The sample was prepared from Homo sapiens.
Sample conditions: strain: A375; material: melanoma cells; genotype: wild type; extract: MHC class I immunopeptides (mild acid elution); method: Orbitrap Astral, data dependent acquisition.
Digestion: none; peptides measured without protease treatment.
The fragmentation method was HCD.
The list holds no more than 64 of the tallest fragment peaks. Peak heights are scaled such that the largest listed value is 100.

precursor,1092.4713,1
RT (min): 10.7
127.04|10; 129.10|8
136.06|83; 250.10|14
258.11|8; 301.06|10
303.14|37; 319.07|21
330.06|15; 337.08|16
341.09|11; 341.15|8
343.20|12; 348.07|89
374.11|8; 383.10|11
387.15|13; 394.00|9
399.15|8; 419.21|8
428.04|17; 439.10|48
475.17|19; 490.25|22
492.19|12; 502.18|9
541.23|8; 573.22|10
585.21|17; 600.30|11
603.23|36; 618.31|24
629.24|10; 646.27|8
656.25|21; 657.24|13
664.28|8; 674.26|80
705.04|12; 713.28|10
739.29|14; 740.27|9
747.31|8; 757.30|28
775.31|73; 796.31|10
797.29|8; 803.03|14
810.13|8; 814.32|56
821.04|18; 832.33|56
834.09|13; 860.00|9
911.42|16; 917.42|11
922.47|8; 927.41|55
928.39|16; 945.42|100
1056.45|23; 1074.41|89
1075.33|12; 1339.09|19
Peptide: TDEEQATGLE (near certain)
Modified residues: none; Elemental formula: C43H69N11O22; Calculated monoisotopic mass: 1091.4619 Da; Mass error: +2.0 ppm; Bond coverage: 6 of 9; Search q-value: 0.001; From protein: Cytochrome c oxidase subunit 5B, mitochondrial (COX5B, P10606); Position in protein: 39-48; Protein's organism: Homo sapiens; Observed mass: 1091.464 Da; Order not fixed by the main ion series: T1-E4
What each peak is: 258.11 int. EQ, 343.20 int. ATGL, 387.15 int. EEQ, 419.21 y4, 475.17 b4, 490.25 y5, 502.18 int. DEEQ, 585.21 b5-H2O, 600.30 y6-H2O, 603.23 b5, 618.31 y6, 646.27 a6, 656.25 b6-H2O, 657.24 b6-NH3, 674.26 b6, 747.31 a7, 757.30 b7-H2O, 775.31 b7, 814.32 b8-H2O, 832.33 b8, 917.42 a9, 927.41 b9-H2O, 928.39 b9-NH3, 945.42 b9